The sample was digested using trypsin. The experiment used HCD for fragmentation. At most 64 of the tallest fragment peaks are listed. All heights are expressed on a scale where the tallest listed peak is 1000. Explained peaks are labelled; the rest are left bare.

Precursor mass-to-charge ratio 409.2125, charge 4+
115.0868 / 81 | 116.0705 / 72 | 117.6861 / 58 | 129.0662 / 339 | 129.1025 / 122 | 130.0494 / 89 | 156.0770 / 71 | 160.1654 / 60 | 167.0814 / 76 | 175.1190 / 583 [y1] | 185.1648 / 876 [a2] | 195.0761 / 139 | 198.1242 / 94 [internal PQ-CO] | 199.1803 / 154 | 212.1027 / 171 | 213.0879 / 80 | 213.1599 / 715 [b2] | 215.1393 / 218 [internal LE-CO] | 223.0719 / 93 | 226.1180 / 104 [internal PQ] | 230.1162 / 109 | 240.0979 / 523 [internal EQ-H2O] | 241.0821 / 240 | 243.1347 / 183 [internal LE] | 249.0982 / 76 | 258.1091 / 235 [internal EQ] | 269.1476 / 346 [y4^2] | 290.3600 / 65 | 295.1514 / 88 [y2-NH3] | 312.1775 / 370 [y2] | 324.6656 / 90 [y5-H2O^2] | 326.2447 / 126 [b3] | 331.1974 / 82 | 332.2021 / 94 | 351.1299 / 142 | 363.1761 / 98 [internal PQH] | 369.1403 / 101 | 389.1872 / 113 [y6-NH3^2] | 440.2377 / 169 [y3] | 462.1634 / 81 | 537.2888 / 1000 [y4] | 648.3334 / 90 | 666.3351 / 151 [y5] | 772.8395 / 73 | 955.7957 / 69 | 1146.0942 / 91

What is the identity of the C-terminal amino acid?
Arginine [R].

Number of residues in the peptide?
13 residues.

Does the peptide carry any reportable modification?
None to report.

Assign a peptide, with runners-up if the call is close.
* VLLEQQEQEPQHR - 99%

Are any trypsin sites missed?
No.

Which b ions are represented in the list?
b2 and b3.